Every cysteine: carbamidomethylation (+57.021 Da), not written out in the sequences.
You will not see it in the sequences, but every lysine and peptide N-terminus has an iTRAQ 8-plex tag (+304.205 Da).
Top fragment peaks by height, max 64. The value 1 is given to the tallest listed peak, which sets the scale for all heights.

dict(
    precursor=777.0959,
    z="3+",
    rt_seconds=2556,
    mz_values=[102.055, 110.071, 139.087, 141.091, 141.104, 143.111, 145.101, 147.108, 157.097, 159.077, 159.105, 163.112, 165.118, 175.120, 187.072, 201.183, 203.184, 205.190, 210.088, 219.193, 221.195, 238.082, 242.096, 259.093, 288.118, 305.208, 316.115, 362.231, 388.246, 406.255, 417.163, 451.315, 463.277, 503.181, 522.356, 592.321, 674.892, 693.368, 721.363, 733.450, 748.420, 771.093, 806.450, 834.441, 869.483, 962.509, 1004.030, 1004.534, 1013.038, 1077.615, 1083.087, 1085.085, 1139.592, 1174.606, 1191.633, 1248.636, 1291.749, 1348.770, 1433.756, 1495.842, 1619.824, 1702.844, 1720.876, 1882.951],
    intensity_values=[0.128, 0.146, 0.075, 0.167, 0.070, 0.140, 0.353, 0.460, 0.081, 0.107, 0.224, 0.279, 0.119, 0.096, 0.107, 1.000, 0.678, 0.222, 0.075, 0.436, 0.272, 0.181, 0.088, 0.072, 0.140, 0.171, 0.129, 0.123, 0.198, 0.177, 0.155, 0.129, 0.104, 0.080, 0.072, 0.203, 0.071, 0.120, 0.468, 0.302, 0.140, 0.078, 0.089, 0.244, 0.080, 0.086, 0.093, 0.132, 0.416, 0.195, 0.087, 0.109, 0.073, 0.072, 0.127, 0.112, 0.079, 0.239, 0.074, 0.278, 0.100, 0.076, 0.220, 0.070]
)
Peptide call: TGEEIFGTIGMRPNAK, 99%
Precursor error: -2.7 ppm; Source protein: type I protein arginine methyltransferase (PRMT1, A0A8C2RUU1); Position in protein: 309-324; Organism: Capra hircus; Neutral mass: 2328.266 Da
Peak labels: E immonium (102.055), int GEE (316.115), b1 (406.255), y1 (451.315), b2 (463.277), y2 (522.356), b3 (592.321), y10++ (674.892), a4 (693.368), b4 (721.363), y4 (733.450), y11++ (748.420), precursor-H2O+++ (771.093), a5 (806.450), b5 (834.441), y13++ (869.483), y15++ (962.509), y7 (1077.615), b8 (1139.592), y9 (1291.749), y10 (1348.770), y11 (1495.842)

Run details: The biological source of the sample is Capra hircus. The sample: strain: Anhui white goat; material: ovary; itraq mix: prepubertal and pubertal ovaries. The protease here was trypsin. What were the spectra measured on? Q Exactive HF.